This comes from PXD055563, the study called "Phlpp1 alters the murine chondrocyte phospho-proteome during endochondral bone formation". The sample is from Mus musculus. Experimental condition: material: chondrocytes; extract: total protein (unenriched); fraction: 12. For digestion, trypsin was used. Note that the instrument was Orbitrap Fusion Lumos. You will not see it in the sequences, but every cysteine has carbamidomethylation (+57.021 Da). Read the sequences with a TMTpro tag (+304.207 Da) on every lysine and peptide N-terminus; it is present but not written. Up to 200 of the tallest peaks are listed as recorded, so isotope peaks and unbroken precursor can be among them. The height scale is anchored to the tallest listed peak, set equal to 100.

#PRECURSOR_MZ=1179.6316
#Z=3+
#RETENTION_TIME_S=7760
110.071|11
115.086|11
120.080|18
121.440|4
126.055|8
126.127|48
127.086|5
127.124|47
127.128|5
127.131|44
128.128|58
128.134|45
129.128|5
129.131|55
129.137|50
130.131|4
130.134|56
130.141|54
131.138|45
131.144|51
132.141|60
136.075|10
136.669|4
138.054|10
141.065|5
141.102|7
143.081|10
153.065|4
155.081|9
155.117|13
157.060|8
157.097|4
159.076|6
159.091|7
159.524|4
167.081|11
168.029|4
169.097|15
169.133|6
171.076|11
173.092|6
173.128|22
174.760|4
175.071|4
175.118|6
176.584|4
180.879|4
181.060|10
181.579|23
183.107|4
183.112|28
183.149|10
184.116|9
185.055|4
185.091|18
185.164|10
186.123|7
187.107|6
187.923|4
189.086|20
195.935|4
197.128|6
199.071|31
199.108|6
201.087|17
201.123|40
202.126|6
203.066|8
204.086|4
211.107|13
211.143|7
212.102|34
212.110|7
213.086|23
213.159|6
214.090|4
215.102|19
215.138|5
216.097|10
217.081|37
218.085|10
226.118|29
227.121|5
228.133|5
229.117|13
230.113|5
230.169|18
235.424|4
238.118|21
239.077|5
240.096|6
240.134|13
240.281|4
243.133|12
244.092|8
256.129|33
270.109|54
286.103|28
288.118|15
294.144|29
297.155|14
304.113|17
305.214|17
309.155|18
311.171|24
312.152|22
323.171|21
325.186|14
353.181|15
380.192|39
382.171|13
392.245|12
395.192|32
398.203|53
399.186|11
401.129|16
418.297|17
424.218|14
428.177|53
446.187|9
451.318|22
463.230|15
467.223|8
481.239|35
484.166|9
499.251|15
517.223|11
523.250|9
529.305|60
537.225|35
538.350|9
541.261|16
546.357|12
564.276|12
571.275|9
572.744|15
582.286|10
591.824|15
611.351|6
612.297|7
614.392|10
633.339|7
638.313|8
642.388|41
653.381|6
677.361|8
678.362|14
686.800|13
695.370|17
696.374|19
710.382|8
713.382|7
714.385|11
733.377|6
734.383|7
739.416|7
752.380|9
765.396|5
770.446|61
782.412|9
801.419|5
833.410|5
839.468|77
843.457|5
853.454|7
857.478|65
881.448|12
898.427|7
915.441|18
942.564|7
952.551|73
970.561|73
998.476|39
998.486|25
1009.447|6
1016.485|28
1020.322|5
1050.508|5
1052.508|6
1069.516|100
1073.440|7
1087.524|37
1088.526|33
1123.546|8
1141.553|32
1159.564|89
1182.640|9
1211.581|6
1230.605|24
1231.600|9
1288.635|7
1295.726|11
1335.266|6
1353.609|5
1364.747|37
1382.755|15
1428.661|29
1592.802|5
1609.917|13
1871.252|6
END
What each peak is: 1009.447 y(10); 392.245 b(1); 529.305 b(2); 642.388 b(3); 770.446 b(4); 857.478 b(5); 970.561 b(6); 1182.640 b(8); 591.824 b(8)++; 1295.726 b(9); 1382.755 b(10); 217.081 y(2)-H2O; 304.113 y(3)-H2O; 839.468 b(5)-H2O; 952.551 b(6)-H2O; 1364.747 b(10)-H2O; 739.416 b(11)-H2O++; 614.392 a(3); 942.564 a(6); 216.097 int. TGG; 228.133 int. GGL; 238.118 int. PSA-H2O; 244.092 int. AGD; 256.129 int. PSA; 311.171 int. PNV; 325.186 int. LPN; 428.177 int. PSAGD; 541.261 int. PSAGDL; 110.071 imm H; 120.080 imm F; 305.214 cleaved tag; 126.127 reporter; 127.124 reporter; 127.128 reporter; 127.131 reporter; 128.128 reporter; 128.134 reporter; 129.128 reporter; 129.131 reporter; 129.137 reporter; 130.131 reporter; 130.134 reporter; 130.141 reporter; 131.138 reporter; 131.144 reporter; 132.141 reporter; 218.085 y(2)-H2O M+1
Interpretation: SHIQSLPDLSLLPNVTGGLAPLPSAGDLFSTD
Probability: 90%
Calculated mass: 3535.8735 Da | Share of listed intensity explained: 41% | Cleavages seen: 10 of 31 | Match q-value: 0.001 | Precursor neutral mass: 3535.873 Da | Stretches of unproven order: P7-D8, L11-L22, P23-D32